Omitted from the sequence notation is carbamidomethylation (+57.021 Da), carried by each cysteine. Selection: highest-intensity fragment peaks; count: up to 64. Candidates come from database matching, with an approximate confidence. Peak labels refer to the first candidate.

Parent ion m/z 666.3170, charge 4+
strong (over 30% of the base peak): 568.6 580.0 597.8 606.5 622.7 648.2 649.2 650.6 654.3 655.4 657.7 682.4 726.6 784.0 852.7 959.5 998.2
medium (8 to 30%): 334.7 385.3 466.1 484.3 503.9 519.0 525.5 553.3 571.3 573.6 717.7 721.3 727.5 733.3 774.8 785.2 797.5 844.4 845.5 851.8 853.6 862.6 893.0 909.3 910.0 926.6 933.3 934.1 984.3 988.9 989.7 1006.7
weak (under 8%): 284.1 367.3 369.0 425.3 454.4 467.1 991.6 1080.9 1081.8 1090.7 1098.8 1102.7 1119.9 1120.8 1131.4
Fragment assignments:
- y3-H2O+, 367.3
- y3+, 385.3
- b4+, 466.1
- b4+ isotope, 467.1
- y4+, 484.3
- b5+, 553.3
- y14+++, 568.6
- y5+, 571.3
- b14+++, 580.0
- b10++, 606.5
- b6+, 682.4
- y12++, 726.6
- y18+++, 733.3
- y13++, 784.0
- y7+, 797.5
- b7+, 845.5
- y14++, 852.7
- y8+, 926.6
- b15++, 933.3
- b8+, 959.5
- b16++, 998.2
- b18-H2O++, 1080.9
Ranked matches:
1. R[+10.0083]AVESEYNHDER[+10.0083]TEEEPSVLSR[+10.0083] (confident)
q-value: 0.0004
Protein match: Uncharacterized protein (NWMN_0969, A0A0H3KFQ4)
Position in protein: 217-238
Neutral mass: 2661.239 Da

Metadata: Taxon: Staphylococcus aureus subsp. aureus str. Newman. Experimental condition: strain: Newman; material: cells; medium: chemically defined medium without methionine; treatment: methionine addition after methionine deprivation; dose: 10 mM methionine. Proteins were proteolysed with trypsin. Low-resolution MS/MS; allow 0.5 m/z on fragment masses.